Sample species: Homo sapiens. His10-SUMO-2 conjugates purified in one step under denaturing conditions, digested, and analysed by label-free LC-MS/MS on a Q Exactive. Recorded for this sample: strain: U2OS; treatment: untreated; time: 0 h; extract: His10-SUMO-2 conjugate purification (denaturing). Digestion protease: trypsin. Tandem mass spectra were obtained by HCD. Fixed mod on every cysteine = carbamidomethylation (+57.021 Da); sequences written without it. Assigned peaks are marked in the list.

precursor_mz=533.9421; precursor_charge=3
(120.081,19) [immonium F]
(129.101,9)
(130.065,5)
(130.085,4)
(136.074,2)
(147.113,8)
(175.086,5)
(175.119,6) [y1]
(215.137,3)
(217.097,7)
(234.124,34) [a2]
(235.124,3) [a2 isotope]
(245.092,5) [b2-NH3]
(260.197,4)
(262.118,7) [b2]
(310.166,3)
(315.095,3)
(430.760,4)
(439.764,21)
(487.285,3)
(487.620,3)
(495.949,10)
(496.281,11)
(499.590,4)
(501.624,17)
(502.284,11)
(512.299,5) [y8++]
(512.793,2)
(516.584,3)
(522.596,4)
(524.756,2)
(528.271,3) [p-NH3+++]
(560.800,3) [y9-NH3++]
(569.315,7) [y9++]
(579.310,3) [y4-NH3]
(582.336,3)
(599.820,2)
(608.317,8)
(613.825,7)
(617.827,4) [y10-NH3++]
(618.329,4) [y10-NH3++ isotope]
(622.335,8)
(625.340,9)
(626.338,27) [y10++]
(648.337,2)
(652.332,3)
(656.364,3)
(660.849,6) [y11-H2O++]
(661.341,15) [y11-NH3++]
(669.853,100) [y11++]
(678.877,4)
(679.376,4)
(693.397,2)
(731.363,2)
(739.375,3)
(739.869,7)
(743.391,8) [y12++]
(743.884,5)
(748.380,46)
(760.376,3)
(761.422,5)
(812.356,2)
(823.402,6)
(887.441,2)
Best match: NFSNNSNLIRHQR [almost certain]
Modified residues: none | Theoretical neutral mass: 1598.8026 Da | From protein: Zinc finger protein 263 (ZNF263, O14978) | Residues: 386-398 | Species: Homo sapiens | Residues whose order the peaks leave open: S6-Q12